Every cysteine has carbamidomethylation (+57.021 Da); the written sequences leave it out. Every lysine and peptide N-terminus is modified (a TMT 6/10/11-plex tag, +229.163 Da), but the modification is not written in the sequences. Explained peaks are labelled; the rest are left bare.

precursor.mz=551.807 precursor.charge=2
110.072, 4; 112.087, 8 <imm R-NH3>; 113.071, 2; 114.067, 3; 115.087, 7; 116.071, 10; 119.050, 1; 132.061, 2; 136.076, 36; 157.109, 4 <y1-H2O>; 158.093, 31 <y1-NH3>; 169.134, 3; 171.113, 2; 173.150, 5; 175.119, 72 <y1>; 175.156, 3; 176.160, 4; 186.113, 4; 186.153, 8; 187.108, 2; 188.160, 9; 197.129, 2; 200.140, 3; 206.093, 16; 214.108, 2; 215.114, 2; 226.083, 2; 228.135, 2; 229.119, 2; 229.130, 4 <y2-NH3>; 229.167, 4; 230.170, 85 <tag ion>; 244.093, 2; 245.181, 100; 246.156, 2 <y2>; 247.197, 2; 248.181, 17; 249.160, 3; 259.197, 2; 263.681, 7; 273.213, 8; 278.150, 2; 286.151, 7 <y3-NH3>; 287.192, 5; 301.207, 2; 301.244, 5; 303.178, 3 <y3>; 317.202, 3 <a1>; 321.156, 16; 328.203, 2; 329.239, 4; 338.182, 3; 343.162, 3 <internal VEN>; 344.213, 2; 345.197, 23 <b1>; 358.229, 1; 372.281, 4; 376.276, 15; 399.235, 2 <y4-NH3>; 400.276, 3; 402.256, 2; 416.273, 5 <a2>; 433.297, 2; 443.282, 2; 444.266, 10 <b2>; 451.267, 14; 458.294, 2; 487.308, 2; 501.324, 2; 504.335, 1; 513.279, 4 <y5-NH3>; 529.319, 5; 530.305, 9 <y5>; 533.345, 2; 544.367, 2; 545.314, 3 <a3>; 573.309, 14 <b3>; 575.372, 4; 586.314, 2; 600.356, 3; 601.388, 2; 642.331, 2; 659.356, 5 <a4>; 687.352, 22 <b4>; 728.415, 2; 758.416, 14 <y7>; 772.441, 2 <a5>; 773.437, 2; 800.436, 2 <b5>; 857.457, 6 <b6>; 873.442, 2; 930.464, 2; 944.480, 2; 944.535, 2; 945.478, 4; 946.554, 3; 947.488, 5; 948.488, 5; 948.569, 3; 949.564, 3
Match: DVENIGAR, probability 0.99
Monoisotopic mass: 1101.5981 Da | Intensity explained: 45% | Bonds covered: 7 of 7 | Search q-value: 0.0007 | From protein: Uncharacterized protein (EMIHUDRAFT_456273, R1D9F1) | Location: 457-464

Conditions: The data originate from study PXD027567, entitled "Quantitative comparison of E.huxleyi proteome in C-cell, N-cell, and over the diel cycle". Organism: Emiliania huxleyi. Proteins were proteolysed with trypsin. Instrument: Q Exactive HF, HCD.